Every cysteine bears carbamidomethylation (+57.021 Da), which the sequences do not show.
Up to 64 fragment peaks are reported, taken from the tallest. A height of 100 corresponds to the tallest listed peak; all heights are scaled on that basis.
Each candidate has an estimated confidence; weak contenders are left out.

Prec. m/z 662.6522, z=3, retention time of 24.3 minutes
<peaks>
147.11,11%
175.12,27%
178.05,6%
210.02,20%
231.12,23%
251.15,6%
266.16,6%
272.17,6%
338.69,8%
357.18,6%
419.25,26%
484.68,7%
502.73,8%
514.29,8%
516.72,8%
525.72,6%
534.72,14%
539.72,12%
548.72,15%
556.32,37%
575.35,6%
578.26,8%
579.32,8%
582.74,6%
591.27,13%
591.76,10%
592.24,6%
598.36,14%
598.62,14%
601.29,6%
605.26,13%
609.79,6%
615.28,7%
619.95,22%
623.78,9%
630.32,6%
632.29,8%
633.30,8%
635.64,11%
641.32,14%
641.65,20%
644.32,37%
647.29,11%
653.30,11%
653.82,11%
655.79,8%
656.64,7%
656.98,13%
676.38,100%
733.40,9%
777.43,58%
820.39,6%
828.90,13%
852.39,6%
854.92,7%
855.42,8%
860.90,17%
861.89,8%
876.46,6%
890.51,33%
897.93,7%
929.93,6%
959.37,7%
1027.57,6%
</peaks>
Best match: KHNNCM[Oxidation]ASHLTPAVYAR, probability 0.90
Molecular formula: C83H132N28O25S2
Error: -0.6 ppm
Intensity explained: 49%
Stretches of unproven order: N3-S8, A13-A16
Marked peaks: 175.12 (y1); 579.32 (y5); 676.38 (y6); 338.69 (y6 2+); 777.43 (y7); 890.51 (y8); 1027.57 (y9); 514.29 (y9 2+); 860.90 (y15 2+); 619.95 (y16 3+); 266.16 (b2); 959.37 (b8); 548.72 (b9 2+); 605.26 (b10 2+); 655.79 (b11 2+); 828.90 (y15-CH4SO 2+); 852.39 (y15-NH3 2+); 539.72 (b9-H2O 2+); 647.29 (b11-NH3 2+); 861.89 (b15-H2O 2+); 641.32 (parent-CH4SO 3+); 656.64 (parent-H2O 3+); 656.98 (parent-NH3 3+); 251.15 (internal-HL)

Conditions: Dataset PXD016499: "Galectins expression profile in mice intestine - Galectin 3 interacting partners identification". The specimen is from Mus musculus. The sample: strain: C57BL/6; material: jejunum enterocytes. Enzyme used for proteolysis: trypsin. Peptide fragmentation: HCD.